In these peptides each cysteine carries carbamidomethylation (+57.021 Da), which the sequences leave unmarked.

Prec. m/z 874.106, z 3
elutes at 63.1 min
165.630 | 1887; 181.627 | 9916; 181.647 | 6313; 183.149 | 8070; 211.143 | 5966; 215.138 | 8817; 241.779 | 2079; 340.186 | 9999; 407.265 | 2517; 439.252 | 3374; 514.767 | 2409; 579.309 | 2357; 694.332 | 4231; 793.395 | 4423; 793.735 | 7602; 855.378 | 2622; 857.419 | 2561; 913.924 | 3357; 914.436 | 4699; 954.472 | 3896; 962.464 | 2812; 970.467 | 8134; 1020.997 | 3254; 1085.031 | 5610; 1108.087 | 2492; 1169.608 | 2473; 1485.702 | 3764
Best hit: EIPLEVLNNLACYHFIN(deam)GDFIK
Reliability: good, 90%
PTMs: deamidation on N17
Formula: C121H182N28O35S
Monoisotopic mass: 2619.3043 Da
Explained intensity: 47%
Cleavages seen: 8 of 21
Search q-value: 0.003
From protein: RNA polymerase-associated protein CTR9 (CTR9, P89105)
Protein positions: 498-519
Protein's organism: Saccharomyces cerevisiae
Peak assignments: a2 215.138, b3 340.186, y3 407.265, int. PLEV 439.252, y5 579.309, y6 694.332, y20^3 793.395, y20^3+i 793.735, y15^2 913.924, y16^2 970.467, y12 1485.702

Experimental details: The analysed material came from Saccharomyces cerevisiae. Vacuole isolation from stationary-phase cells; digestion with the Preomics iST kit; label-free DDA on an Orbitrap Eclipse with FAIMS (-45/-65 V); Proteome Discoverer search against UniProt yeast, 1% FDR. Conditions of this sample: strain: BY4741; material: isolated vacuoles; genotype: vps35 deletion; time: stationary phase. Proteolysis was carried out with trypsin. MS/MS on Orbitrap Eclipse, fragmentation by HCD.